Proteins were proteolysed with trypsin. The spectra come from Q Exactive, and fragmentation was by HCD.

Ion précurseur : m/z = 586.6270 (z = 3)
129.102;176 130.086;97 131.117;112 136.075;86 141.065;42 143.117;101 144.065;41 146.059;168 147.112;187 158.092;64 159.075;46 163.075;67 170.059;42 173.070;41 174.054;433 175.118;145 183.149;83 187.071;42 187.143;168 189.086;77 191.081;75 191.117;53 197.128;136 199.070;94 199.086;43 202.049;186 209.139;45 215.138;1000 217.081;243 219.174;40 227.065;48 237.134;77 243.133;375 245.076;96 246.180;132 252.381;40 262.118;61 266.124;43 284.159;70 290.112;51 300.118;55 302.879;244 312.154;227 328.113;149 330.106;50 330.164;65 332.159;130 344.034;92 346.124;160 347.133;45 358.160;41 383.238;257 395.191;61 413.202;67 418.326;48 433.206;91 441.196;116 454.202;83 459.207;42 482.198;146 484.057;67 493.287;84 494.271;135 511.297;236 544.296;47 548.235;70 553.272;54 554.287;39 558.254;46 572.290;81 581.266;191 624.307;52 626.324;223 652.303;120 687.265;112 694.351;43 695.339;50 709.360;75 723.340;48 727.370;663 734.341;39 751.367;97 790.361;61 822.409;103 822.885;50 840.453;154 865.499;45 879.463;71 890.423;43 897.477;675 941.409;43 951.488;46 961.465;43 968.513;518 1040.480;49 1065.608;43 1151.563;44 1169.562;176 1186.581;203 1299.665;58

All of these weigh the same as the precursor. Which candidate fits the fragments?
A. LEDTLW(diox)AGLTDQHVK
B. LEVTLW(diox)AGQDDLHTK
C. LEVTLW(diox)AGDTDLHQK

A. Totals of matched b and y ions: 16 for A, 3 for B and 3 for C.

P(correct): 90%
What each peak is: y1-H2O at 129.102, y1-NH3 at 130.086, y1 at 147.112, internal DT-CO at 189.086, internal DT-H2O at 199.070, internal HV-CO at 209.139, a2 at 215.138, internal DT at 217.081, internal ED-H2O at 227.065, internal HV at 237.134, b2 at 243.133, internal ED at 245.076, y2 at 246.180, internal W(diox)A-CO at 262.118, internal QH at 266.124, internal W(diox)A at 290.112, internal EDT-H2O at 328.113, a3 at 330.164, internal LW(diox) at 332.159, internal EDT at 346.124, internal W(diox)AG at 347.133, b3 at 358.160, y3 at 383.238, internal TLW(diox) at 433.206, b4-H2O at 441.196, b4 at 459.207, internal TDQH at 482.198, y4-H2O at 493.287, y4-NH3 at 494.271, y4 at 511.297, a5 at 544.296, internal DTLW(diox) at 548.235, b5 at 572.290, y5 at 626.324, y6-H2O at 709.360, y6 at 727.370, b6 at 790.361, y7 at 840.453, y8-H2O at 879.463, y8 at 897.477, y9-NH3 at 951.488, y9 at 968.513, y10-NH3 at 1169.562, y10 at 1186.581, y11 at 1299.665